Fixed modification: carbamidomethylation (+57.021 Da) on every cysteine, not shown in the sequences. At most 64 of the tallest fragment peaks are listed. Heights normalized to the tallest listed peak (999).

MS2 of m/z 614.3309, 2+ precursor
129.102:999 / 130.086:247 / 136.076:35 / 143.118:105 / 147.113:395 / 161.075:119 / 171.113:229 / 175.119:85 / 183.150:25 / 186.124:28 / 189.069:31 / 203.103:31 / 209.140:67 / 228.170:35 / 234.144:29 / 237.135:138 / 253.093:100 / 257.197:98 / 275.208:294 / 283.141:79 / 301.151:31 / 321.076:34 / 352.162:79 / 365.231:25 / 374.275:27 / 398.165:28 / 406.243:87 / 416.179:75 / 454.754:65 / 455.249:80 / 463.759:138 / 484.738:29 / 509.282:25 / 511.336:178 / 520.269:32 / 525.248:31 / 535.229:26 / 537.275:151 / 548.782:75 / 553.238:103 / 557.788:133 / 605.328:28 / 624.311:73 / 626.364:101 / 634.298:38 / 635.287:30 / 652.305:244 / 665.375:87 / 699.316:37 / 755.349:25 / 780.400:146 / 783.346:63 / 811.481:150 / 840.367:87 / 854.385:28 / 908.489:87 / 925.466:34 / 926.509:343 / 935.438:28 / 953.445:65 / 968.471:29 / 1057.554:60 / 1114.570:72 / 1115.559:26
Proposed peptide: LGMN[+0.9840]GKDHVKK
Posterior probability: 99%
Next best: n/a
Modified residues: deamidation on N4
Monoisotopic mass: 1226.6441 Da
Precursor mass error: +2.5 ppm
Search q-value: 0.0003
Source protein: Glycine reductase complex protein GrdC (grdC, Q73R51)
Position in protein: 291-301
Order not shown by the fragments: G5-K6
Fragment ions: [(129.102, "y1-H2O"), (130.086, "y1-NH3"), (143.118, "a2"), (147.113, "y1"), (161.075, "GM-CO internal"), (171.113, "b2"), (186.124, "GK internal"), (189.069, "GM internal"), (209.140, "HV-CO internal"), (228.170, "VK internal"), (237.135, "HV internal"), (253.093, "DH internal"), (257.197, "y2-H2O"), (275.208, "y2"), (301.151, "N[+0.9840]GK internal"), (352.162, "DHV internal"), (365.231, "HVK internal"), (374.275, "y3"), (406.243, "y7++"), (416.179, "N[+0.9840]GKD internal"), (454.754, "y8-H2O++"), (455.249, "y8-NH3++"), (463.759, "y8++"), (511.336, "y4"), (520.269, "y9-H2O++"), (548.782, "y10-H2O++"), (557.788, "y10++"), (605.328, "parent-H2O++"), (626.364, "y5"), (699.316, "b7-H2O"), (811.481, "y7"), (854.385, "b8"), (908.489, "y8-H2O"), (926.509, "y8"), (935.438, "b9-H2O"), (953.445, "b9"), (1057.554, "y9"), (1114.570, "y10")]

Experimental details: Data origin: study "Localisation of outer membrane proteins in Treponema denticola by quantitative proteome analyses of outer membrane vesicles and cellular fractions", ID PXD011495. The analysed material came from Treponema denticola ATCC 35405. Experimental condition: strain: ATCC 35405. The proteins had been digested by trypsin. The mass spectrometer was Q Exactive.